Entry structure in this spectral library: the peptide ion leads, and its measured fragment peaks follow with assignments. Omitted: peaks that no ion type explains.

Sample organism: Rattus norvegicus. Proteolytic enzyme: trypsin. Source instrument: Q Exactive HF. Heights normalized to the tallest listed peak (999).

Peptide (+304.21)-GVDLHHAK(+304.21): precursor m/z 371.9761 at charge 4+
[110.071,619] [H immonium]
[181.108,20] [int HA-CO]
[209.103,42] [int HA]
[223.155,17] [int LH-CO]
[247.130,35] [int HH-CO]
[251.150,69] [int LH]
[275.125,96] [int HH]
[305.214,167] [cleaved tag]
[334.241,93] [a1]
[362.236,999] [b1]
[366.177,182] [int DLH]
[388.209,31] [int LHH]
[433.309,79] [a2]
[451.320,272] [y1]
[461.304,159] [b2]
[503.237,40] [int DLHH]
[522.357,459] [y2]
[576.331,197] [b3]
[659.416,576] [y3]
[689.415,55] [b4]
[778.464,15] [y4-H2O]
[796.475,186] [y4]
[798.480,14] [a5]
[826.474,35] [b5]
[909.559,59] [y5]
[1024.586,138] [y6]
How sure: 99%

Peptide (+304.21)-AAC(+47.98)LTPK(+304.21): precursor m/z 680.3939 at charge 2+
[305.214,88] [cleaved tag]
[348.257,57] [a1]
[376.252,265] [b1]
[419.294,35] [a2]
[447.289,390] [b2]
[451.320,233] [y1]
[548.373,999] [y2]
[598.283,143] [b3]
[649.421,318] [y3]
[683.372,19] [a4]
[711.368,22] [b4]
[744.495,57] [y4-H2O]
[762.505,140] [y4]
[794.404,26] [b5-H2O]
[812.413,18] [b5]
How sure: 90%